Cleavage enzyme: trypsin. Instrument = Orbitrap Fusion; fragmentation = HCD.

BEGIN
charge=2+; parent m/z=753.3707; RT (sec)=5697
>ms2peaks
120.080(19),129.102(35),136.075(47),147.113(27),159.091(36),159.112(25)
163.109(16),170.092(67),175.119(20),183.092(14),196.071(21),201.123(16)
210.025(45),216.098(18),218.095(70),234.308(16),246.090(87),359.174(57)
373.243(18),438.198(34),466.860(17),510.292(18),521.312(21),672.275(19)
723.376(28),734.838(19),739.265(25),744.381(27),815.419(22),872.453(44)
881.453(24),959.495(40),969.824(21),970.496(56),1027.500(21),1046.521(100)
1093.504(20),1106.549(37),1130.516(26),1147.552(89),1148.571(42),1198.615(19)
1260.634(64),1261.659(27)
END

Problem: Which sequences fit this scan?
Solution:
#1 NMLTSSGASFTYVK	almost certain

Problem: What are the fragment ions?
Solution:
- F immonium, 120.080
- y1-H2O, 129.102
- Y immonium, 136.075
- y1, 147.113
- int(SGA), 216.098
- a2, 218.095
- b2, 246.090
- b3, 359.174
- y4, 510.292
- y6, 744.381
- y7, 815.419
- y8, 872.453
- y9, 959.495
- y10, 1046.521
- y11-NH3, 1130.516
- y11, 1147.552
- y12, 1260.634

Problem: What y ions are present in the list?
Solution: y1, y4, y6, y7, y8, y9, y10, y11 and y12.

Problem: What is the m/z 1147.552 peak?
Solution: It is y11 at m/z 1147.552: the last 11 residues (TSSGASFTYVK), charge 1+.

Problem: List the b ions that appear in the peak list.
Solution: b2 and b3.